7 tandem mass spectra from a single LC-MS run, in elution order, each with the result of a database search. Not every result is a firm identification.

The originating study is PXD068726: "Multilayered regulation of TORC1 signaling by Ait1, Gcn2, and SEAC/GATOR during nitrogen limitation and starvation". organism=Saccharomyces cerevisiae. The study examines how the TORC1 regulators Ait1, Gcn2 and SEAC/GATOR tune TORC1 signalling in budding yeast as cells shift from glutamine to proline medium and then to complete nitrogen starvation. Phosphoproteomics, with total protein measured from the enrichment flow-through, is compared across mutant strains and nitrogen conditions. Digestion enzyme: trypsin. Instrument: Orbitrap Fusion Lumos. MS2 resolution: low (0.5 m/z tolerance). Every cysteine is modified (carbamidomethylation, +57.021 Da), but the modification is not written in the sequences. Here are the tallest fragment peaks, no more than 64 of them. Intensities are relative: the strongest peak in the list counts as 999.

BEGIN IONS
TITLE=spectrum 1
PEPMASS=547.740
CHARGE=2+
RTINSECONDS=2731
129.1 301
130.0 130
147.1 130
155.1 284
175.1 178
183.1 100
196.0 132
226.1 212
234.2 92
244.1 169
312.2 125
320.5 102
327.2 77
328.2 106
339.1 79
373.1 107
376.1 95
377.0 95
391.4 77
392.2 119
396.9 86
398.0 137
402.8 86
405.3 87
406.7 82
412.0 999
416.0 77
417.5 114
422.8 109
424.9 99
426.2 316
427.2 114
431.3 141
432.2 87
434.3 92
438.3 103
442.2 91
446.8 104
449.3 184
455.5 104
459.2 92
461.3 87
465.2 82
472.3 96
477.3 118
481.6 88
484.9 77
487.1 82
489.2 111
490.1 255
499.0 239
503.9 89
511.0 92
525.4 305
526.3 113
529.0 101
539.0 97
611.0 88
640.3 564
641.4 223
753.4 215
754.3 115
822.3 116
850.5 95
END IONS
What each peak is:
312.2 y2 +HR
426.2 y3 +N
525.4 y4 +V
640.3 y5 +D
753.4 y6 +I
244.1 b3-H3PO4
147.1 a2
175.1 b2 or y1
412.0 b8-H3PO4²⁺ or y7-H3PO4²⁺
822.3 b8-H3PO4 or y7-H3PO4
539.0 p-H2O²⁺
427.2 y3+i
526.3 y4+i
641.4 y5+i
754.3 y6+i
Candidate: SSS[Phospho]IDVNHR - 0.65; else SS[Phospho]SIDVNHR - 0.15; else S[Phospho]SSIDVNHR - 0.15
Too few site-determining ions to place the modification firmly.
Organism: Saccharomyces cerevisiae

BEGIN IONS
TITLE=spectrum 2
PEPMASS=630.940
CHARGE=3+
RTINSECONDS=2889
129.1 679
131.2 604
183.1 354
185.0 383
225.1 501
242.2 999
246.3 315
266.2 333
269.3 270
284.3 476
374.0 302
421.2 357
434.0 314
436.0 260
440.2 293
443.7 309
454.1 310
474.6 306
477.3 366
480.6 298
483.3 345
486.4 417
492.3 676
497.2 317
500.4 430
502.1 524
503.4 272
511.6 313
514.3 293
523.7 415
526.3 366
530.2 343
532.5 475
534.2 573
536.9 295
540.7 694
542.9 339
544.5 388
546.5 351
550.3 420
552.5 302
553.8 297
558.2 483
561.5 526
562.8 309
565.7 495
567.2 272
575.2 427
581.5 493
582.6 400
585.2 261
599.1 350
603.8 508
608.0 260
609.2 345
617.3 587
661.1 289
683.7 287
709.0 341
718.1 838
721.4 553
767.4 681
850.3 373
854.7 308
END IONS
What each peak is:
284.3 y2 +HK
421.2 y3 +H
492.3 y4 +A
721.4 y6 +TQ
850.3 y7 +E
483.3 y8²⁺ +D
540.7 y9²⁺ +D
242.2 b2 +IQ
683.7 y12-H3PO4²⁺
536.9 b10-H3PO4²⁺
Candidate: IQVSDTS[Phospho]DDETQAHHK - 0.70; else IQVS[Phospho]DTSDDETQAHHK - 0.15; else IQVSDT[Phospho]SDDETQAHHK - 0.15
Too few site-determining ions to place the modification firmly.
Organism: Saccharomyces cerevisiae

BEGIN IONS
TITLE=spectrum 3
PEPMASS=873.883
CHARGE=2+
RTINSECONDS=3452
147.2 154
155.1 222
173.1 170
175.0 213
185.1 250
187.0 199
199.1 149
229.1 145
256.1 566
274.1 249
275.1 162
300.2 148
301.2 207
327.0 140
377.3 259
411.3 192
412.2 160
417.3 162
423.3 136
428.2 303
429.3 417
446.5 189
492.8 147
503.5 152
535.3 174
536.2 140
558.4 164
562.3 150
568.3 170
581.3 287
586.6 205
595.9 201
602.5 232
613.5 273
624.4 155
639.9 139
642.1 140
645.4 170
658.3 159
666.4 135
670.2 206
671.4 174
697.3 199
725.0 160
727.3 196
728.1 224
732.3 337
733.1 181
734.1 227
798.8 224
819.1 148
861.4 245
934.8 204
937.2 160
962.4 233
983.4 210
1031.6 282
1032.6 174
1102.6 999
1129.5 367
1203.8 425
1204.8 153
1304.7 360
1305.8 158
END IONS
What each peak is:
147.2 y1 +K
301.2 y3 +GP
429.3 y4 +Q
558.4 y5 +E
645.4 y6 +S
732.3 y7 +S
861.4 y8 +E
962.4 y9 +T
1129.5 y10 +S[Phospho]
175.0 b2 +SS
274.1 b3 +V
411.3 y4-H2O
1102.6 y11-H3PO4
602.5 y12-H3PO4²⁺
1304.7 y13-H3PO4
256.1 b3-H2O
428.2 b5-H2O
733.1 y7+i
1305.8 y13-H3PO4+i
Candidate: SSVATTAS[Phospho]TESSEQGPK - 0.80; else SSVATT[Phospho]ASTESSEQGPK - 0.10; else SSVATTAST[Phospho]ESSEQGPK - 0.05
Too few site-determining ions to place the modification firmly.
Organism: Saccharomyces cerevisiae

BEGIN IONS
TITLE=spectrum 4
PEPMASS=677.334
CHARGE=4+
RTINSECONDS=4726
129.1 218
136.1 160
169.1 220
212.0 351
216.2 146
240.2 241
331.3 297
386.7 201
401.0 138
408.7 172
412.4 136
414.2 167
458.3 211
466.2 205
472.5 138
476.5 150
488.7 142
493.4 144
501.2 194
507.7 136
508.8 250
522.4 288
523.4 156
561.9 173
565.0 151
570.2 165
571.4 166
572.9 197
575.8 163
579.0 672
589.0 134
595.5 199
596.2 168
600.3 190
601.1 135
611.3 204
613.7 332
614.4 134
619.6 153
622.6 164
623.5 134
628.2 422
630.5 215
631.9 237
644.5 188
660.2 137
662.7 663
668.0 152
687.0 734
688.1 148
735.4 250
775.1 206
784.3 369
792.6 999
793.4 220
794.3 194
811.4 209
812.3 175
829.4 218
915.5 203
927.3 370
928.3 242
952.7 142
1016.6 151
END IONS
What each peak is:
927.3 y8
668.0 y12²⁺
212.0 b2 +PN
408.7 b7²⁺
915.5 b8 +V
522.4 b9²⁺ +Q
579.0 b10²⁺ +I
687.0 b12²⁺ +SE
735.4 b13²⁺ +P
792.6 b14²⁺ +N
129.1 y1-H2O
414.2 y4-H3PO4
501.2 y5-H3PO4
614.4 y6-H3PO4
829.4 y8-H3PO4
458.3 b8²⁺ or b12³⁺
928.3 y8+i
Candidate: PNTHTQHVQISEPNPVNTLST[Phospho]PSK - 0.90; else PNTHTQHVQISEPNPVNTLSTPS[Phospho]K - 0.05
Too few site-determining ions to place the modification firmly.
Chemical formula: C112H181N34O42P | Organism: Saccharomyces cerevisiae | Order not fixed by the main ion series: P1-N2, T3-H7, S11-E12, P15-V16, N17-K24

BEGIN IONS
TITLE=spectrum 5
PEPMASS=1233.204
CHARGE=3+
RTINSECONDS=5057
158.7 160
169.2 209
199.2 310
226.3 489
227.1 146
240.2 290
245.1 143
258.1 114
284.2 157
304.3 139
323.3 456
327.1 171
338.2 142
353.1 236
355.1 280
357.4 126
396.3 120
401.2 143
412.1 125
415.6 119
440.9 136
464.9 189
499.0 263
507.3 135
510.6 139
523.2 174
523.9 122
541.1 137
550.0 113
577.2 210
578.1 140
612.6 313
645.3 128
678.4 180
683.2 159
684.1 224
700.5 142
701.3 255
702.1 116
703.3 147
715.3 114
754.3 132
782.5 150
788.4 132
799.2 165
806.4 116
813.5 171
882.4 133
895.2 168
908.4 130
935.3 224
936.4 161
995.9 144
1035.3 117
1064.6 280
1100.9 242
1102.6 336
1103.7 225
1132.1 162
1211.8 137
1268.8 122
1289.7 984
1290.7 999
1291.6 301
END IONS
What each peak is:
304.3 y2 +ER
577.2 y5 +ATT
678.4 y6 +T
806.4 y7 +Q
935.3 y8 +E
1064.6 y9 +E
1289.7 y11 +PQ
799.2 b7
788.4 y7-H2O
226.3 b2-H2O
701.3 b7-H3PO4
1132.1 b24-H2O²⁺
1268.8 b27-H3PO4²⁺
936.4 y8+i
1290.7 y11+i
Candidate: ENSTEAS[Phospho]PSTDASAAPAATAPEGSQPQEEQTATTER - 0.45; else ENS[Phospho]TEASPSTDASAAPAATAPEGSQPQEEQTATTER - 0.10; else ENST[Phospho]EASPSTDASAAPAATAPEGSQPQEEQTATTER - 0.10; else ENSTEASPSTDASAAPAATAPEGS[Phospho]QPQEEQTATTER - 0.05
Too few site-determining ions to place the modification firmly.

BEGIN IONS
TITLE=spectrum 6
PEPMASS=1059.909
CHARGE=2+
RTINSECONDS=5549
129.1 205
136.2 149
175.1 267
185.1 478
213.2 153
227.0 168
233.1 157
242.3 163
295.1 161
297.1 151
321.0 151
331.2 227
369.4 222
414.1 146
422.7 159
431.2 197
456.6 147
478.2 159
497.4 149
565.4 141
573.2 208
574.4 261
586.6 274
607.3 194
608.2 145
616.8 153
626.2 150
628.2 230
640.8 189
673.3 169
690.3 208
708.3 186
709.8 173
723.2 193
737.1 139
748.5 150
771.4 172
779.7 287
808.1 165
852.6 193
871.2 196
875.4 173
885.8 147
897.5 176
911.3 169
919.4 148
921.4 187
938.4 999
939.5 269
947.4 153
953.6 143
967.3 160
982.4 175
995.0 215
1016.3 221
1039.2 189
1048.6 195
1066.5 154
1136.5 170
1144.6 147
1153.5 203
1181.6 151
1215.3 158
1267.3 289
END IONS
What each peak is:
175.1 y1 +R
478.2 y4 +SSE
607.3 y5 +E
938.4 y8 +PSF
1153.5 y10 +NT
921.4 y8-NH3
136.2 immonium Y
939.5 y8+i
Candidate: EYS[Phospho]DNYNNTPSFESSER - 0.50; else EY[Phospho]SDNYNNTPSFESSER - 0.30; else EYSDNY[Phospho]NNTPSFESSER - 0.15
Too few site-determining ions to place the modification firmly.
Organism: Saccharomyces cerevisiae

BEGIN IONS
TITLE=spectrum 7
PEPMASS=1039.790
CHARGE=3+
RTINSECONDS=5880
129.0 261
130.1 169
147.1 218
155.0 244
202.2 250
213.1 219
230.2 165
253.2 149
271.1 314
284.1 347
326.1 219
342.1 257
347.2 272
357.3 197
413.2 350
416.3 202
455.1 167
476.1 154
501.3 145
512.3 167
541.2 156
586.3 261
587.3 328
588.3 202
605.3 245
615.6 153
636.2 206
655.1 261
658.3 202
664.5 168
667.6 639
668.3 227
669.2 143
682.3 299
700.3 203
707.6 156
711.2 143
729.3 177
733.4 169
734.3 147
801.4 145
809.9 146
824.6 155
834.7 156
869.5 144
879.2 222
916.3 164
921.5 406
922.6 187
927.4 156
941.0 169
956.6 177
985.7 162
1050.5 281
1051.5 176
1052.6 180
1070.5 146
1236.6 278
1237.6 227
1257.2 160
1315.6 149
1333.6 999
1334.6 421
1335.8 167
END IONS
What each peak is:
147.1 y1 +K
347.2 y3 +TV
605.3 y5 +EE
733.4 y6 +Q
921.5 y8 +ST
1050.5 y9 +E
1236.6 y11 +GE
1333.6 y12 +P
667.6 y12²⁺
202.2 b2 +NS
1257.2 b25²⁺
1315.6 y12-H2O
271.1 b3-H2O
342.1 b4-H2O
587.3 b7-H3PO4
985.7 b21-H3PO4²⁺
700.3 b8-H3PO4 or b15-H3PO4²⁺
922.6 y8+i
1051.5 y9+i
1237.6 y11+i
1334.6 y12+i
Candidate: NSSATGS[Phospho]IGSETPDLEGTPGEESTQEETVK - 0.20; else NSS[Phospho]ATGSIGSETPDLEGTPGEESTQEETVK - 0.20; else NSSATGSIGSET[Phospho]PDLEGTPGEESTQEETVK - 0.20; else NSSATGSIGSETPDLEGT[Phospho]PGEESTQEETVK - 0.15
Too few site-determining ions to place the modification firmly.